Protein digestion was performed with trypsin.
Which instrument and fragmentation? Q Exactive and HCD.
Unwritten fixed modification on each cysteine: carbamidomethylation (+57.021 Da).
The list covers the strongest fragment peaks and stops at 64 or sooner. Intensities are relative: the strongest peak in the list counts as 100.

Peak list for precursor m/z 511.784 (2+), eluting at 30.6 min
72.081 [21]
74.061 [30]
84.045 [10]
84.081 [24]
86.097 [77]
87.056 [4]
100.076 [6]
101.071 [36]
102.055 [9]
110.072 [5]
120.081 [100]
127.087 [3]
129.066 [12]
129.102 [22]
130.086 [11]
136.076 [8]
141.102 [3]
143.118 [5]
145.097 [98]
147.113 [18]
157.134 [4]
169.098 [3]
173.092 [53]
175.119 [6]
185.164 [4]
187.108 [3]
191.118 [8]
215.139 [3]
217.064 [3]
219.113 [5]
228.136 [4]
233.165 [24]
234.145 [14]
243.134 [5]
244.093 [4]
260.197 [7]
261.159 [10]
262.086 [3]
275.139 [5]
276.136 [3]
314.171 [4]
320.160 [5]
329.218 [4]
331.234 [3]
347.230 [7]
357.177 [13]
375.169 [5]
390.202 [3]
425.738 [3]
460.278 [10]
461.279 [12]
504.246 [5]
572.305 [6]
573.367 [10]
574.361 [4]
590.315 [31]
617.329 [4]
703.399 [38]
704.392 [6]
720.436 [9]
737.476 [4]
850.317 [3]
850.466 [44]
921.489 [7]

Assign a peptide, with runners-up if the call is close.
TAFLENLSK
Assignment confidence: 90%

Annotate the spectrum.
120.081 F immonium | 145.097 a2 | 86.097 L/I immonium | 173.092 b2 | 850.466 y7 | 703.399 y6 | 590.315 y5 | 74.061 a1 | 233.165 int. FL-CO | 84.081 K-NH3 immonium | 129.102 y1-H2O | 147.113 y1 | 234.145 y2 | 357.177 int. LEN | 130.086 y1-NH3 | 261.159 int. FL | 84.045 E-H2O immonium | 102.055 E immonium | 191.118 int. AF-CO | 347.230 y3 | 572.305 y5-H2O | 320.160 b3 | 243.134 int. LE | 219.113 int. AF | 504.246 int. FLEN | 228.136 int. NL | 87.056 N immonium | 244.093 int. EN | 329.218 y3-H2O | 390.202 int. FLE | 215.139 int. LE-CO | 425.738 y7^2+